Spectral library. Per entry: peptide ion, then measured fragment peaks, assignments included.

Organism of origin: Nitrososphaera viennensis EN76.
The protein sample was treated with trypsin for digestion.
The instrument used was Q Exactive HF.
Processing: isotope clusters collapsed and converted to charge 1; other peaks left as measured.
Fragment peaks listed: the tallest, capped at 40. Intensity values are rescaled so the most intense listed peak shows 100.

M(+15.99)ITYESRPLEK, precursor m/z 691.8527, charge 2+
- (129.10, 11) "y1-H2O"
- (130.09, 7) "y1-NH3"
- (147.11, 10) "y1"
- (158.96, 31)
- (169.13, 20)
- (175.12, 5)
- (197.13, 9) "b2-CH4SO"
- (233.13, 80) "a2"
- (237.12, 5)
- (258.14, 5) "y2-H2O"
- (261.13, 31) "b2"
- (298.18, 5) "b3-CH4SO"
- (344.16, 6) "b3-H2O"
- (362.17, 12) "b3"
- (442.84, 4)
- (451.27, 5)
- (486.29, 5) "y4"
- (520.23, 6)
- (552.79, 5) "y9-H2O 2+"
- (561.79, 9) "y9 2+"
- (613.79, 10)
- (614.78, 5)
- (627.35, 14)
- (647.31, 5)
- (651.34, 8)
- (674.36, 9)
- (682.85, 6) "prec-H2O 2+"
- (729.43, 23) "y6"
- (858.47, 26) "y7"
- (976.47, 5)
- (994.48, 5)
- (1021.53, 38) "y8"
- (1037.47, 13)
- (1104.57, 11) "y9-H2O"
- (1122.58, 100) "y9"
- (1236.59, 6) "b10"
- (1246.57, 69)
- (1267.53, 10)
- (1318.70, 49)
- (1382.71, 79) "prec"
Confidence in the match: confident

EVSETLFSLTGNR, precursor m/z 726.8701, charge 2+
- (102.06, 11) "a1"
- (129.10, 9)
- (158.96, 85)
- (167.06, 21)
- (175.12, 7) "y1"
- (183.11, 15)
- (199.07, 10) "internal SE-H2O"
- (201.12, 51) "a2"
- (211.11, 11) "b2-H2O"
- (217.08, 14) "internal SE"
- (229.12, 16) "b2"
- (239.09, 19)
- (244.13, 14)
- (244.17, 9)
- (298.14, 15) "b3-H2O"
- (299.06, 63)
- (300.12, 18) "internal SET-H2O"
- (301.06, 30)
- (318.13, 10) "internal SET"
- (346.18, 11) "y3"
- (359.03, 55)
- (415.04, 9)
- (417.03, 14)
- (429.09, 7)
- (430.09, 13)
- (440.84, 7)
- (447.23, 16) "y4"
- (454.88, 14)
- (454.98, 10)
- (510.22, 16)
- (528.23, 12) "b5-H2O"
- (560.32, 11) "y5"
- (590.78, 12)
- (647.35, 60) "y6"
- (794.41, 100) "y7"
- (907.50, 43) "y8"
- (1008.55, 40) "y9"
- (1137.58, 14) "y10"
- (1224.63, 31) "y11"
- (1225.62, 11)
Confidence in the match: confident

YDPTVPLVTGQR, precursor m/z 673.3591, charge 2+
- (136.08, 4) "immonium Y"
- (171.11, 3) "internal PT-CO"
- (175.12, 2) "y1"
- (181.10, 17) "internal PT-H2O"
- (199.11, 9) "internal PT"
- (211.14, 1) "internal PL"
- (233.09, 2)
- (251.10, 3) "a2"
- (252.17, 1)
- (270.18, 1)
- (279.10, 4) "b2"
- (280.17, 14) "internal PTV-H2O"
- (296.12, 3) "internal DPT-H2O"
- (298.18, 5) "internal PTV"
- (314.13, 1) "internal DPT"
- (360.20, 1) "y3"
- (395.19, 2)
- (459.19, 7) "b4-H2O"
- (461.25, 3) "y4"
- (477.20, 1) "b4"
- (558.26, 4) "b5-H2O"
- (560.31, 3) "y5"
- (576.27, 4) "b5"
- (753.43, 2) "y7-NH3"
- (770.45, 100) "y7"
- (869.52, 9) "y8"
- (970.57, 6) "y9"
- (980.55, 2)
- (1067.62, 14) "y10"
- (1326.69, 1)
Confidence in the match: confident